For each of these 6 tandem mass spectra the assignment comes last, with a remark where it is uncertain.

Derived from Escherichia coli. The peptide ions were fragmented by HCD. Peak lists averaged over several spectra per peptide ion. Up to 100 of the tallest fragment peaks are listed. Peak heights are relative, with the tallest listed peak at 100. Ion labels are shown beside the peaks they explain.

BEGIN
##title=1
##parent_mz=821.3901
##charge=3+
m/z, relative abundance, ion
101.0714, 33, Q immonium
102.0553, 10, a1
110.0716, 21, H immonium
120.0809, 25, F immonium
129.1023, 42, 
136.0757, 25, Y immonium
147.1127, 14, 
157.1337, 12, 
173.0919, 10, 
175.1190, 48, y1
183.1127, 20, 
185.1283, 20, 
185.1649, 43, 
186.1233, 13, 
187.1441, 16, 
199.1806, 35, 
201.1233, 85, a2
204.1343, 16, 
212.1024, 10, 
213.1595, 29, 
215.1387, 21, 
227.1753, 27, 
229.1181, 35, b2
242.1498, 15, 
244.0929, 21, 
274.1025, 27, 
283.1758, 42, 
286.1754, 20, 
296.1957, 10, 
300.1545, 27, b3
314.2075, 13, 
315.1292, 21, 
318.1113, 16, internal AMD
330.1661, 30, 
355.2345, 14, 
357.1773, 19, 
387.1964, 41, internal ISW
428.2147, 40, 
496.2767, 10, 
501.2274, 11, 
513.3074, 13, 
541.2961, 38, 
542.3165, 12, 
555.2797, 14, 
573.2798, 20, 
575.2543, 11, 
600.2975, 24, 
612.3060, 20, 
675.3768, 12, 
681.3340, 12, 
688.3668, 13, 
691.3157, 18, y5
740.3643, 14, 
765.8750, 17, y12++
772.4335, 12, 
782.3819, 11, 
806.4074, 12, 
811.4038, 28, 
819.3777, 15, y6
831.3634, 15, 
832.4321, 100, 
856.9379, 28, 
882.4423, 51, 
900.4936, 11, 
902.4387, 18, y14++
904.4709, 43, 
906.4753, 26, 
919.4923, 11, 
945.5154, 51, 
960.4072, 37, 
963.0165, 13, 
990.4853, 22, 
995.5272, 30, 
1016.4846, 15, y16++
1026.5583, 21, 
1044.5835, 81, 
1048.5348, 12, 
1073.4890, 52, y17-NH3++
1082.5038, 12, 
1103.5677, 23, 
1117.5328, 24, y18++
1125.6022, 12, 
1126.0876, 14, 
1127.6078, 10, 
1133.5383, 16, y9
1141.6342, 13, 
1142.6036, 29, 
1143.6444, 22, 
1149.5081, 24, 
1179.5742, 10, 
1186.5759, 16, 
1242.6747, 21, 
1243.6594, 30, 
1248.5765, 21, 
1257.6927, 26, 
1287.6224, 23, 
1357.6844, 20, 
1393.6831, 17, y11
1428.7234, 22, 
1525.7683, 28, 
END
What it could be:
#1 EVAMDISWHFLTNVQHTYDR (confidence 99%)
Chemical formula: C110H160N30O33S
Organism: Escherichia coli

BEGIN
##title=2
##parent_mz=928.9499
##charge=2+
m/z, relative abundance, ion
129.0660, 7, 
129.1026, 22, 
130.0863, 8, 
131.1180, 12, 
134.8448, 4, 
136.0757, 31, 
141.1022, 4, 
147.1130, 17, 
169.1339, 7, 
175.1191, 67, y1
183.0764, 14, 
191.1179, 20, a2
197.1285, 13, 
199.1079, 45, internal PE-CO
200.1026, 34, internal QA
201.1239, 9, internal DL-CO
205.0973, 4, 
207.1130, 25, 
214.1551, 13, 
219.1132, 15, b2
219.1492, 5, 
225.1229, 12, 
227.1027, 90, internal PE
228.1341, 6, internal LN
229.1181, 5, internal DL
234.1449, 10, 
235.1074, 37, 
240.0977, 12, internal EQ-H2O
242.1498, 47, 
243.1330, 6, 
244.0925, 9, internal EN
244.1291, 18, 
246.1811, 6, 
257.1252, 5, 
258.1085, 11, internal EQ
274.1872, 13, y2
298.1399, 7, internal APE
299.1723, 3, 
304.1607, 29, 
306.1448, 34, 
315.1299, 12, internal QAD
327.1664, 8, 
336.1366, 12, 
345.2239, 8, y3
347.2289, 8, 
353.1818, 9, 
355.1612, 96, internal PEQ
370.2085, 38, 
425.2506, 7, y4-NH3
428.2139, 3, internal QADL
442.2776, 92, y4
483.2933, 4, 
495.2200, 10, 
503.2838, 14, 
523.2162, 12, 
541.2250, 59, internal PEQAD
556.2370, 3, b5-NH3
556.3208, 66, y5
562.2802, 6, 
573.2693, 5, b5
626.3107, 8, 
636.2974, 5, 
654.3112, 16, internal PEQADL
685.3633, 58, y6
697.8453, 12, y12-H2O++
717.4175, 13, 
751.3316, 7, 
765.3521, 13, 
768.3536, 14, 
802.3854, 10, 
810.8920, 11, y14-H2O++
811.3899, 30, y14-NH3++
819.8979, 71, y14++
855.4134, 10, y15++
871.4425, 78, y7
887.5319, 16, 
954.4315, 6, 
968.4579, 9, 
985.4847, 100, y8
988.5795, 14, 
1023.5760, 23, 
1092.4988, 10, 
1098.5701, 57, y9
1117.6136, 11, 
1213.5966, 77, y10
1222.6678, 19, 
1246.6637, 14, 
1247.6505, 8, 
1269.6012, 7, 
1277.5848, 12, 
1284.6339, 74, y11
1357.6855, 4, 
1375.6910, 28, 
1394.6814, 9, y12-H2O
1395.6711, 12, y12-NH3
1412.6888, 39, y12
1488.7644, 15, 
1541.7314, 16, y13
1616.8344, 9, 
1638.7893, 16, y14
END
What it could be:
#1 FAPEQADLNWENPAVR (confidence 99%)
Chemical formula: C83H121N23O26
Organism: Escherichia coli

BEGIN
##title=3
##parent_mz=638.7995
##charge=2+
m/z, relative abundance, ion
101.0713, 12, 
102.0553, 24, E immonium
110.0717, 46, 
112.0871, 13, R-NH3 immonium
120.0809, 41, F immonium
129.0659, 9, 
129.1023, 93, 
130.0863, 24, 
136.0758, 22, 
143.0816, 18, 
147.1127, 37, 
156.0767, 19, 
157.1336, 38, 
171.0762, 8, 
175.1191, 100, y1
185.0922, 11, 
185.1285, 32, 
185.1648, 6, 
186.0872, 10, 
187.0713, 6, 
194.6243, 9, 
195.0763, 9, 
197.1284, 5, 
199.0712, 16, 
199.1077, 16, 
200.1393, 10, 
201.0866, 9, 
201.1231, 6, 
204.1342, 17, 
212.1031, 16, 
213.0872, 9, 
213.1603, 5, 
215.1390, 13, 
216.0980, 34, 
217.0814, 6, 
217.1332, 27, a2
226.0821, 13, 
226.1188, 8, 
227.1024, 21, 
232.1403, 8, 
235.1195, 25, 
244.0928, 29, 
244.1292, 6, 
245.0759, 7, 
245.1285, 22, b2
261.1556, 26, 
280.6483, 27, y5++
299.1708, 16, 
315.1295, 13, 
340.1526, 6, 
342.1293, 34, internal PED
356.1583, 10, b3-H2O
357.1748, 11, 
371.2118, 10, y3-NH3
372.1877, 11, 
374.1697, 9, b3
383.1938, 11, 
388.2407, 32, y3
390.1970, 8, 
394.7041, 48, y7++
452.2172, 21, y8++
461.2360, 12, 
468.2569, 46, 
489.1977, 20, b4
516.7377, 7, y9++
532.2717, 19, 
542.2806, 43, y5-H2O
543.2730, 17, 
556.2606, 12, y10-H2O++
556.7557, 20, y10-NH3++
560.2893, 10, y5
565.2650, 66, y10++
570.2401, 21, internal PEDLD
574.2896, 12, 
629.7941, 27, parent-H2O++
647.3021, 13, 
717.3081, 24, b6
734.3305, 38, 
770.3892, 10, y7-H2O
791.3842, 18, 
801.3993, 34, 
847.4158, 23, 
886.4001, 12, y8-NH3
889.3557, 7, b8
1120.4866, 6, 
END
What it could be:
#1 FPEDLDGDGRR (confidence 99%)
Chemical formula: C53H81N17O20
Organism: Escherichia coli

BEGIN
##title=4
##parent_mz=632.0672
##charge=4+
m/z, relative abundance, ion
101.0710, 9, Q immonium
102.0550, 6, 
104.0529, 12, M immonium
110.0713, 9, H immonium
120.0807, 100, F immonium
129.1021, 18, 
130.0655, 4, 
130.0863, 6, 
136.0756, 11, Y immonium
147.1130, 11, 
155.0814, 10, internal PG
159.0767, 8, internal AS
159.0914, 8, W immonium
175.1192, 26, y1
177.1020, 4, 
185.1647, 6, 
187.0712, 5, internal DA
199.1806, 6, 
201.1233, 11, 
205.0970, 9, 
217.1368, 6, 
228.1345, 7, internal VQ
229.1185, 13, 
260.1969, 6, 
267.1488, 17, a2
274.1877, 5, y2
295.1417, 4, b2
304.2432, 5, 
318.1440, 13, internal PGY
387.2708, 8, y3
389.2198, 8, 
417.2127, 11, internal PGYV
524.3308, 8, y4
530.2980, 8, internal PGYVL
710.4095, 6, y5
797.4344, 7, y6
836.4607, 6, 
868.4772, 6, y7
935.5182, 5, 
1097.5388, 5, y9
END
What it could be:
#1 FFPGYVLVQMVM[Oxidation]NDASWHLVR (confidence 50%)
#2 FFPGYVLVQM[Oxidation]VMNDASWHLVR (confidence 40%)
Organism: Escherichia coli

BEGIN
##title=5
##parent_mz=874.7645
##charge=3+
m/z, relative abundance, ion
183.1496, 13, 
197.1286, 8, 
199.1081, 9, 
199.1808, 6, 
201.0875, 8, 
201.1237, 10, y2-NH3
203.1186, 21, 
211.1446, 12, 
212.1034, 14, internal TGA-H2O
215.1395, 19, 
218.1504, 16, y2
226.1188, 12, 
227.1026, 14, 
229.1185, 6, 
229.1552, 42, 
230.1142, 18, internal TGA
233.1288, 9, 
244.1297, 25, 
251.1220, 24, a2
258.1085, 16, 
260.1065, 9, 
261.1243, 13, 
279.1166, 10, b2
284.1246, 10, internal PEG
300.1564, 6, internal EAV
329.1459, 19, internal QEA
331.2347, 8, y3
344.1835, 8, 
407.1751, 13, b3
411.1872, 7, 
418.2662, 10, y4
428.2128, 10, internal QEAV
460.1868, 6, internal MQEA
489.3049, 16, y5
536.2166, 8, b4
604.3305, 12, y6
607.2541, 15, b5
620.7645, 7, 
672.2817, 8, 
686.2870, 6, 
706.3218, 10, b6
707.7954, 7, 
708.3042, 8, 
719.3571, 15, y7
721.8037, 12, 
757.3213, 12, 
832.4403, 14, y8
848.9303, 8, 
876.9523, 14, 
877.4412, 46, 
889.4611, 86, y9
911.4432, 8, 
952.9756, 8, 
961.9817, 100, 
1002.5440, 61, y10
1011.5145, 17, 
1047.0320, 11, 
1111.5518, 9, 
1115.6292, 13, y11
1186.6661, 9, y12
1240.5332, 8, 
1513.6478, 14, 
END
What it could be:
#1 FMQEAVPEGTGAM[Oxidation]AAIIGLDDASIAK (confidence 99%)
Chemical formula: C113H184N28O39S2
Organism: Escherichia coli

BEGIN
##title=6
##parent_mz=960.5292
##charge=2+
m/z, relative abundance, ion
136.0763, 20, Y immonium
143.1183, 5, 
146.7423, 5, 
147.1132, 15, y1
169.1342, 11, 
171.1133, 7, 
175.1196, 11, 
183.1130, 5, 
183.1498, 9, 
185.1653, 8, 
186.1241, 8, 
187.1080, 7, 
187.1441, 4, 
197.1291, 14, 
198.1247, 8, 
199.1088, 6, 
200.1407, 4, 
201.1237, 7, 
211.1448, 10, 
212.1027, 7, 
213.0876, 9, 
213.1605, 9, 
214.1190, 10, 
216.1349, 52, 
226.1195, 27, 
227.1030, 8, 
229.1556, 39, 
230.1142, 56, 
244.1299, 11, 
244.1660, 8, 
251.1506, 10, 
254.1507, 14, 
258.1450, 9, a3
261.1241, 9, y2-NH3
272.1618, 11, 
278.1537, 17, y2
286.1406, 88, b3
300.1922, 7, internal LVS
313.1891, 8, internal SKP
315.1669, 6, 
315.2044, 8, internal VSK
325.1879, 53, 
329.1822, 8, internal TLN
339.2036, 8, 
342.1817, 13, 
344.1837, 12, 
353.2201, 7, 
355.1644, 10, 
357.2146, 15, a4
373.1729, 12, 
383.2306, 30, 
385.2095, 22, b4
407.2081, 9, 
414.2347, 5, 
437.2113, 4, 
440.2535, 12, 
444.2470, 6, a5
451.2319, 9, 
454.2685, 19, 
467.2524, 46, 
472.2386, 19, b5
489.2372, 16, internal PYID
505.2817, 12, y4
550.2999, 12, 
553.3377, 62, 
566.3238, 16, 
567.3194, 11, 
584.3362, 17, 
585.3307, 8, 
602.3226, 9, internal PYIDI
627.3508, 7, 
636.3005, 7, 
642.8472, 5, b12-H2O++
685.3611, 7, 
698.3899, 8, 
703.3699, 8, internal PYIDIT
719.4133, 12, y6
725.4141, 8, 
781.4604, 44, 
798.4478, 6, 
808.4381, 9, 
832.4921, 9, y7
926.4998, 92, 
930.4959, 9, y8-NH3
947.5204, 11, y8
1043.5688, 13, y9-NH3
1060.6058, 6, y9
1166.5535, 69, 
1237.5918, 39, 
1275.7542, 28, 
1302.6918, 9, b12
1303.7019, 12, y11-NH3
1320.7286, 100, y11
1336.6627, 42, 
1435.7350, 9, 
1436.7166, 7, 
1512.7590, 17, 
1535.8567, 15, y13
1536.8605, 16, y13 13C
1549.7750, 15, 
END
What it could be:
#1 GDLVSKPYIDITLNLMK (confidence 99%)
Chemical formula: C87H146N20O26S
Organism: Escherichia coli